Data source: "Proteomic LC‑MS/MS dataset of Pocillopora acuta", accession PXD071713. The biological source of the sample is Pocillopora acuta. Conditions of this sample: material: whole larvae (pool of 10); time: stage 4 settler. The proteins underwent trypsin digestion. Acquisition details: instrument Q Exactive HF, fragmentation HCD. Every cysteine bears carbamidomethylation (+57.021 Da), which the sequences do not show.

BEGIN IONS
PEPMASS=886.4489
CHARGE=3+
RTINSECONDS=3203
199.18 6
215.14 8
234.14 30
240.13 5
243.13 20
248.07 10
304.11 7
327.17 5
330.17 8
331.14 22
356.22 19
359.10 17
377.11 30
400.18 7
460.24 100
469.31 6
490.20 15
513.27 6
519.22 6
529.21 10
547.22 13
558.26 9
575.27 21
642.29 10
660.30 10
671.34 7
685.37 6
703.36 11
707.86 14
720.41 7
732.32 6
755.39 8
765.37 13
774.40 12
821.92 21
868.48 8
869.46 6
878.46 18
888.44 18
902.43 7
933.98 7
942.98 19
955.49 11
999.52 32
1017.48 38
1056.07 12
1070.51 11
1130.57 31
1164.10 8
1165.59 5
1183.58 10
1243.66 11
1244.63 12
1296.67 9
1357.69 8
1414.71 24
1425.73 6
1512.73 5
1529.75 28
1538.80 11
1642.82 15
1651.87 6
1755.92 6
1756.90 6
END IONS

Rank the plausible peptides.
GICSEILELLDGNLIENAKDPESK, probability 99%

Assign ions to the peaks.
215.14 -> internal EI-CO; 234.14 -> y2; 243.13 -> internal EI; 248.07 -> internal CS; 330.17 -> internal SEI; 331.14 -> b3; 356.22 -> internal EIL; 359.10 -> internal CSE-H2O; 377.11 -> internal CSE; 400.18 -> internal LDGN; 460.24 -> y4; 490.20 -> internal ICSE; 519.22 -> a5; 529.21 -> b5-H2O; 547.22 -> b5; 575.27 -> y5; 642.29 -> b6-H2O; 660.30 -> b6; 703.36 -> y6; 707.86 -> y13²⁺; 755.39 -> b7-H2O; 765.37 -> y14²⁺; 774.40 -> y7; 821.92 -> y15²⁺; 869.46 -> y16-H2O²⁺; 878.46 -> y16²⁺; 888.44 -> y8; 902.43 -> b8; 933.98 -> y17-H2O²⁺; 942.98 -> y17²⁺; 999.52 -> y18²⁺; 1017.48 -> y9; 1056.07 -> y19²⁺; 1130.57 -> y10; 1164.10 -> y21²⁺; 1243.66 -> y11; 1357.69 -> y12; 1512.73 -> y14-NH3; 1529.75 -> y14; 1642.82 -> y15; 1755.92 -> y16